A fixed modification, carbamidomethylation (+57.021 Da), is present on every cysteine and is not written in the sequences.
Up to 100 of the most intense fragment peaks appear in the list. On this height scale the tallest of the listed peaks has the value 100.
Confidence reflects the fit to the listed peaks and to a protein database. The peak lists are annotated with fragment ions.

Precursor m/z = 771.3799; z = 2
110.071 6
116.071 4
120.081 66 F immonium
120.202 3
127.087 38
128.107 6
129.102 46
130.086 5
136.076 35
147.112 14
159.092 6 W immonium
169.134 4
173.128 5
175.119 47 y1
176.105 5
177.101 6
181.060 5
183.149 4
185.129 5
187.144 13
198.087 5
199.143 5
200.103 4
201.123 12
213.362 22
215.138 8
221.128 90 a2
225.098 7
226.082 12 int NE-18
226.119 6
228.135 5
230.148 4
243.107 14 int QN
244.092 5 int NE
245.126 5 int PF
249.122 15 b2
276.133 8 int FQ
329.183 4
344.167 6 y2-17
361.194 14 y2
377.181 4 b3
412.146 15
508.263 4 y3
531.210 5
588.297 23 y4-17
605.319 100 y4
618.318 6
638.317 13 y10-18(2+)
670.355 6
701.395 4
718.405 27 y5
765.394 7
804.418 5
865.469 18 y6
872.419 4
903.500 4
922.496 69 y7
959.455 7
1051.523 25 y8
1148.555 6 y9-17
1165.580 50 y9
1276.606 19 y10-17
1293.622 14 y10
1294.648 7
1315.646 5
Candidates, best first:
#1 TFQNEGFLPFWR: 99%
Modified residues: none
Chemical formula: C75H100N18O18
Calculated mass: 1540.7463 Da
Share of listed intensity explained: 65%
Bond coverage: 10 of 11
Source protein: ADP/ATP translocase (DPMN_023716, A0A9D4RBM8)
Taxon: Dreissena polymorpha
Observed mass: 1540.745 Da
Order not fixed by the main ion series: T1-F2

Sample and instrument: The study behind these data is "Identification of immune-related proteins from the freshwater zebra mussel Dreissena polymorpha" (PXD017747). Origin (species): Dreissena polymorpha. The protease here was trypsin. Acquisition instrument: Q Exactive HF.